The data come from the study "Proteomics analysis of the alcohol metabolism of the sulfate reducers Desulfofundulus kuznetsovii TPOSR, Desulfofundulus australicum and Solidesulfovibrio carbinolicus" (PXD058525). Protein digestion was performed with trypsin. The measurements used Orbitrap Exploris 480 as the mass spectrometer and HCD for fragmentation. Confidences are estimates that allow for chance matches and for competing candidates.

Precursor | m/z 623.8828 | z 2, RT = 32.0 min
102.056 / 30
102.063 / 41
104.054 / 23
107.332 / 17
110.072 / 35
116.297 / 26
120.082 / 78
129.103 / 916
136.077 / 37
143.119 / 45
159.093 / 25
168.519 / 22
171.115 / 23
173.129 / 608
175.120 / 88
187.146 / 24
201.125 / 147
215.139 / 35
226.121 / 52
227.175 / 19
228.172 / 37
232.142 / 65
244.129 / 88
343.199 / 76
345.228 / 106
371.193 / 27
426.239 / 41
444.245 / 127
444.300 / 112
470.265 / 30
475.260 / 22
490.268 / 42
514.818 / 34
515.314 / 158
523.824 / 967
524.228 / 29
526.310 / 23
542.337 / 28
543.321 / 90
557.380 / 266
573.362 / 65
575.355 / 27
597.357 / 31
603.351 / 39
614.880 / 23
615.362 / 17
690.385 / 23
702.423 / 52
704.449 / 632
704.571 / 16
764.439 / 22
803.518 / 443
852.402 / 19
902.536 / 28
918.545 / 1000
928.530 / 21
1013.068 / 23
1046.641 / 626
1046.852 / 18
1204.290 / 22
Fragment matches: 918.545 -> y8+, 523.824 -> y9++, 704.449 -> y6+, 1046.641 -> y9+, 173.129 -> a2+, 803.518 -> y7+, 557.380 -> y5+, 515.314 -> y9-NH3++, 201.125 -> b2+, 444.245 -> b4+, 444.300 -> y4+, 345.228 -> y3+, 543.321 -> b5+, 175.120 -> y1+, 244.129 -> internal KD, 120.082 -> immonium F, 343.199 -> internal VKD, 573.362 -> y10++, 232.142 -> y2+, 143.119 -> internal LG-CO, 490.268 -> internal KDVF, 426.239 -> b4-H2O+, 228.172 -> internal VK, 514.818 -> y9-H2O++, 902.536 -> b8+, 690.385 -> b6+, 171.115 -> internal LG, 614.880 -> parent-H2O++, 475.260 -> internal DVFL, 615.362 -> parent-NH3++
Sequence: TVKDVFLVLGR, 0.99
Monoisotopic mass: 1245.7445 Da | From protein: Chemotaxis protein (C3Y92_11830, A0A4P6HL56) | Precursor neutral mass: 1245.751 Da